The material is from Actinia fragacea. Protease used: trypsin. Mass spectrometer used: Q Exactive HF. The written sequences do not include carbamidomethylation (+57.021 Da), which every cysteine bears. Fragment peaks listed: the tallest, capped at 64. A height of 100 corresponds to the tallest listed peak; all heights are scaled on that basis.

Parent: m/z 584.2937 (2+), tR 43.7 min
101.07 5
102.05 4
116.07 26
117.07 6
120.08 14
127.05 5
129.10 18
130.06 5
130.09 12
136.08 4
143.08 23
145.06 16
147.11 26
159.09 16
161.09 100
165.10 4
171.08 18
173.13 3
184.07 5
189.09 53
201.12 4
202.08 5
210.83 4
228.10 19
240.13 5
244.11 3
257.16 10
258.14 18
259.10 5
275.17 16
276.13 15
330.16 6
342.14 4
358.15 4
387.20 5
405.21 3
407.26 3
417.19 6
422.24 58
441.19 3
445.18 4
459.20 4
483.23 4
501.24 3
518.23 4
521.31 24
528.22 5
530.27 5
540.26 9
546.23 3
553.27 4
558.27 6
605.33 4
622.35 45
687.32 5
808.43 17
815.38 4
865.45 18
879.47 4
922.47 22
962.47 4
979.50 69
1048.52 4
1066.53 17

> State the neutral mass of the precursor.
First m/z − 1.00728, then × 2: 1166.573 Da.

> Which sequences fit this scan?
1. TSGGGWTVFQK	confident, 99%

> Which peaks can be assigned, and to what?
* 147.11 = y1
* 275.17 = y2
* 422.24 = y3
* 521.31 = y4
* 622.35 = y5
* 808.43 = y6
* 865.45 = y7
* 922.47 = y8
* 979.50 = y9
* 1066.53 = y10
* 189.09 = b2
* 546.23 = b6
* 129.10 = y1-H2O
* 130.09 = y1-NH3
* 257.16 = y2-H2O
* 258.14 = y2-NH3
* 405.21 = y3-NH3
* 605.33 = y5-NH3
* 962.47 = y9-NH3
* 1048.52 = y10-H2O
* 171.08 = b2-H2O
* 228.10 = b3-H2O
* 342.14 = b5-H2O
* 528.22 = b6-H2O
* 161.09 = a2
* 518.23 = a6
* 117.07 = int. SG-CO
* 127.05 = int. SG-H2O
* 145.06 = int. SG
* 173.13 = int. TV-CO
* 184.07 = int. SGG-H2O
* 201.12 = int. TV
* 202.08 = int. SGG
* 244.11 = int. GW
* 259.10 = int. SGGG
* 276.13 = int. FQ
* 358.15 = int. GGGW
* 387.20 = int. WTV
* 101.07 = Q immonium
* 120.08 = F immonium
* 159.09 = W immonium

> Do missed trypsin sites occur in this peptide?
No missed cleavages.

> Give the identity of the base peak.
m/z 161.09: a2, the first 2 residues (TS), charge 1+, minus CO.